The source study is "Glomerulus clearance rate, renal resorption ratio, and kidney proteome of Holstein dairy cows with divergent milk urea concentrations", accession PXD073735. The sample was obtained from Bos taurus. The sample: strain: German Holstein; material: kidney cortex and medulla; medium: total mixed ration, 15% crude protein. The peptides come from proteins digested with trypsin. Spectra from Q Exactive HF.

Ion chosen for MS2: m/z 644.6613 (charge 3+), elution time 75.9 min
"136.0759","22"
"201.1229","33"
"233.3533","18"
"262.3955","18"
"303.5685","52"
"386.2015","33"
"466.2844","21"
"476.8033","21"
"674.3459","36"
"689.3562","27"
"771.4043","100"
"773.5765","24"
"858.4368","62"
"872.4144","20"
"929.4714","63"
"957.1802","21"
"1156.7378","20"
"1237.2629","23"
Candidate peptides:
* QVDEFLASIASPSSEVPR	0.60
* another sequence or form	0.40
Peaks accounted for: y6 (674.3459), y7 (771.4043), y7(2+) (386.2015), y8 (858.4368), y9 (929.4714), b8-H2O (872.4144), int. SI (201.1229)